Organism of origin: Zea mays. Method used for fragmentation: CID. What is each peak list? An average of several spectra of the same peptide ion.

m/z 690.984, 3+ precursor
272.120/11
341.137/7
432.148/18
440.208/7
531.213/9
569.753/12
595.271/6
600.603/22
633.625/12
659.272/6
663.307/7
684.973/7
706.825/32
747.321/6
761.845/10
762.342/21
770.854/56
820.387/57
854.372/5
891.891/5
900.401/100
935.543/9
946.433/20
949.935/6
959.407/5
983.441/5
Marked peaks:
ion	m/z
y8+	946.43
y11++ +IEH	663.31
y12++ +S	706.83
y13++ +Q	770.85
y14++ +V	820.39
y15++ +C[+57.0215]	900.40
y15+++	600.60
y16++ +V	949.94
y16+++	633.63
b3+ +DGV	272.12
b4+ +C[+57.0215]	432.15
b5+ +V	531.21
b6+ +Q	659.27
y13-H2O++	761.85
y13-NH3++	762.34
y15-NH3++	891.89
precursor-H2O+++	684.97
Possible identities:
- DGVC[+57.0215]VQSIEHPGC[+57.0215]IWDAK: very likely, 90%
Modified residues: carbamidomethylation on C4 and carbamidomethylation on C13
Share of listed intensity explained: 86%
Backbone bonds with an ion: 7 of 17
Residues whose order the peaks leave open: D1-G2, I8-H10, P11-K18